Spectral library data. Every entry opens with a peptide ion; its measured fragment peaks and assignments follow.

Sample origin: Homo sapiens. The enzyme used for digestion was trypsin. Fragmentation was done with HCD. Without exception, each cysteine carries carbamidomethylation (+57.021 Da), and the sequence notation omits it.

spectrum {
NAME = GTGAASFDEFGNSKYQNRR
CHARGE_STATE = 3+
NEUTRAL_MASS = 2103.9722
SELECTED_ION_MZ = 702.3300
101.071 (rel. 20) = imm Q
102.055 (rel. 19) = imm E
110.072 (rel. 49)
113.071 (rel. 15)
115.087 (rel. 17)
120.081 (rel. 76) = imm F
129.066 (rel. 17) = internal GA
129.102 (rel. 100)
130.050 (rel. 10)
130.086 (rel. 18)
131.081 (rel. 18) = a2
136.076 (rel. 49) = imm Y
141.066 (rel. 18) = b2-H2O
147.112 (rel. 27)
157.096 (rel. 9)
159.076 (rel. 8) = b2
171.148 (rel. 15)
173.092 (rel. 8)
175.119 (rel. 48) = y1
183.076 (rel. 8)
185.092 (rel. 15)
187.143 (rel. 9)
198.087 (rel. 36) = b3-H2O
199.072 (rel. 8)
201.087 (rel. 15)
210.025 (rel. 17)
216.098 (rel. 16) = b3
226.118 (rel. 15)
230.114 (rel. 8) = internal TGA
240.134 (rel. 9)
259.140 (rel. 9)
635.321 (rel. 26) = y10++
699.848 (rel. 34) = y11++
757.355 (rel. 23) = y12++
830.888 (rel. 26) = y13++
874.412 (rel. 34) = y14++
874.901 (rel. 31)
909.923 (rel. 19) = y15++
910.434 (rel. 33)
974.451 (rel. 17)
}
Confidence: 0.99

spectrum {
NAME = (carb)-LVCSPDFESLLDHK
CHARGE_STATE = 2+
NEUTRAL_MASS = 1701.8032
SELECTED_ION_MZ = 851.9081
129.102 (rel. 23) = a1
133.043 (rel. 20) = imm C(cam)
136.076 (rel. 22)
157.097 (rel. 68) = b1
185.165 (rel. 11)
213.160 (rel. 10)
214.118 (rel. 13)
248.070 (rel. 15) = internal CS
256.129 (rel. 13)
256.165 (rel. 50) = b2
260.106 (rel. 15) = internal VC
273.191 (rel. 14)
284.171 (rel. 19) = y2
292.129 (rel. 13)
325.186 (rel. 17)
347.138 (rel. 10) = internal VCS
377.181 (rel. 18)
399.203 (rel. 11) = y3
412.218 (rel. 23) = y7-H2O++
416.196 (rel. 11) = b3
512.284 (rel. 10) = y4
574.262 (rel. 17)
592.275 (rel. 12)
600.799 (rel. 29) = y10++
644.315 (rel. 13) = y11++
712.398 (rel. 17) = y6
724.329 (rel. 29) = y12++
743.438 (rel. 10)
773.865 (rel. 20) = y13++
830.405 (rel. 19)
871.501 (rel. 28)
917.431 (rel. 9)
958.990 (rel. 12)
988.506 (rel. 15) = y8
1000.543 (rel. 25)
1113.630 (rel. 12)
1182.581 (rel. 10) = y10-H2O
1200.594 (rel. 100) = y10
1287.620 (rel. 51) = y11
1447.653 (rel. 37) = y12
}
Confidence: 0.99

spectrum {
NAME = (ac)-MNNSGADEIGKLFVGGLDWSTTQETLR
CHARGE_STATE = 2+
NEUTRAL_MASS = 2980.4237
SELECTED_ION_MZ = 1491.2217
389.251 (rel. 13) = y3
489.177 (rel. 14) = b4
518.294 (rel. 7) = y4
528.187 (rel. 10) = b5-H2O
546.198 (rel. 9) = b5
617.235 (rel. 16) = b6
646.352 (rel. 8) = y5
688.253 (rel. 13)
715.236 (rel. 8) = b7-NH3
747.400 (rel. 10) = y6
843.295 (rel. 7) = b8-H2O
844.279 (rel. 14) = b8-NH3
848.448 (rel. 13) = y7
861.306 (rel. 20) = b8
935.480 (rel. 22) = y8
974.389 (rel. 11) = b9
1004.530 (rel. 12) = y18++
1061.072 (rel. 8) = y19++
1121.560 (rel. 98) = y9
1125.593 (rel. 29) = y20++
1236.587 (rel. 22) = y10
1254.580 (rel. 9) = b12-H2O
1272.591 (rel. 36) = b12
1290.654 (rel. 7) = y24++
1404.698 (rel. 9) = y26++
1406.693 (rel. 20) = y12
1419.661 (rel. 15) = b13
1463.715 (rel. 100) = y13
1473.710 (rel. 7)
1482.216 (rel. 27) = prec-H2O++
1482.714 (rel. 64) = prec-NH3++
1518.726 (rel. 16) = b14
1562.782 (rel. 41) = y14
1709.852 (rel. 58) = y15
1725.920 (rel. 21)
1822.937 (rel. 42) = y16
1860.883 (rel. 39) = b18
1951.033 (rel. 8) = y17
2008.054 (rel. 40) = y18
2121.141 (rel. 7) = y19
}
Confidence: 0.99

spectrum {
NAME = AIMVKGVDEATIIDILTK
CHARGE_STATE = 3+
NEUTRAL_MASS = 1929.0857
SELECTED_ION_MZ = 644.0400
102.055 (rel. 10) = imm E
104.053 (rel. 12) = imm M
110.072 (rel. 14)
120.081 (rel. 32)
129.103 (rel. 80) = y1-H2O
130.087 (rel. 13) = y1-NH3
136.076 (rel. 28)
147.113 (rel. 22) = y1
157.134 (rel. 100) = a2
169.134 (rel. 7)
173.129 (rel. 8)
175.119 (rel. 7)
178.053 (rel. 12)
183.113 (rel. 7)
185.129 (rel. 39) = b2
187.144 (rel. 32) = internal TI-CO
197.129 (rel. 8) = internal TI-H2O
199.181 (rel. 11) = internal II-CO
201.124 (rel. 14) = internal ID-CO
203.121 (rel. 11)
210.026 (rel. 12)
215.139 (rel. 18) = internal TI
227.176 (rel. 7) = internal II
229.119 (rel. 14) = internal ID
230.151 (rel. 7) = y2-H2O
248.161 (rel. 34) = y2
271.148 (rel. 9)
316.169 (rel. 19) = b3
342.202 (rel. 27) = internal IID
361.245 (rel. 18) = y3
443.250 (rel. 11) = internal TIID
455.289 (rel. 9) = internal IIDI
474.329 (rel. 18) = y4
589.358 (rel. 24) = y5
600.284 (rel. 8)
702.440 (rel. 49) = y6
759.364 (rel. 9)
815.528 (rel. 15) = y7
916.580 (rel. 8) = y8
1097.564 (rel. 8) = b11-H2O
}
Confidence: 0.90

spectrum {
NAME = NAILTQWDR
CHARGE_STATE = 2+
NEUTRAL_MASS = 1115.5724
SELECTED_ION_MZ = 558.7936
113.071 (rel. 5)
115.050 (rel. 2)
141.066 (rel. 12)
157.134 (rel. 3) = internal AI-CO
158.092 (rel. 50) = a2
169.061 (rel. 2) = b2-NH3
175.119 (rel. 21) = y1
185.129 (rel. 2) = internal AI
186.087 (rel. 56) = b2
199.180 (rel. 6) = internal IL-CO
227.175 (rel. 4) = internal IL
230.114 (rel. 2) = internal TQ
240.134 (rel. 8)
254.150 (rel. 2)
271.177 (rel. 6) = a3
281.161 (rel. 6) = b3-H2O
282.144 (rel. 8) = b3-NH3
290.146 (rel. 3) = y2
299.171 (rel. 52) = b3
325.187 (rel. 2)
353.170 (rel. 1) = y5++
400.705 (rel. 2) = y6-H2O++
412.255 (rel. 2) = b4
457.248 (rel. 3) = y7-H2O++
459.198 (rel. 4) = y3-NH3
476.225 (rel. 10) = y3
506.763 (rel. 2)
587.259 (rel. 2) = y4-NH3
604.284 (rel. 14) = y4
661.304 (rel. 2)
688.306 (rel. 2) = y5-NH3
705.331 (rel. 59) = y5
800.405 (rel. 5) = y6-H2O
801.398 (rel. 4)
818.416 (rel. 100) = y6
828.399 (rel. 1)
913.488 (rel. 2) = y7-H2O
931.500 (rel. 40) = y7
1002.538 (rel. 2) = y8
1012.522 (rel. 10)
}
Confidence: 0.90